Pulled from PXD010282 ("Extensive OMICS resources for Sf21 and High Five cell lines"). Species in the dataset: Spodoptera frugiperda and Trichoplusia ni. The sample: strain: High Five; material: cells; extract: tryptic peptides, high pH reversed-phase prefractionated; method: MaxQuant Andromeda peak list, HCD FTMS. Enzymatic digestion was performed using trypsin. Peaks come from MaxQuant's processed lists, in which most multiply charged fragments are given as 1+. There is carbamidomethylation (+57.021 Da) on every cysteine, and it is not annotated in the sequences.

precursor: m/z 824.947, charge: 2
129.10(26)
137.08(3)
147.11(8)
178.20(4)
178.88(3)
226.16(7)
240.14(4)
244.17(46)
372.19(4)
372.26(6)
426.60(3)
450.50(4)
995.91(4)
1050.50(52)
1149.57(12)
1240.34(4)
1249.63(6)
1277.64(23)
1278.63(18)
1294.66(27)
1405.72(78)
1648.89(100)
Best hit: (pyro)-QFLFRPYDVQKPK, probability 99%
Share of listed intensity explained: 83% | Bond coverage: 6 of 12 | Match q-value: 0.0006
Fragment ions: prec (1648.89), b11 (1405.72), b8 (1050.50), y2 (244.17), y1-H2O (129.10), b10 (1277.64), b9 (1149.57), y1 (147.11), y2-H2O (226.16), a10 (1249.63), y3 (372.26), b3 (372.19)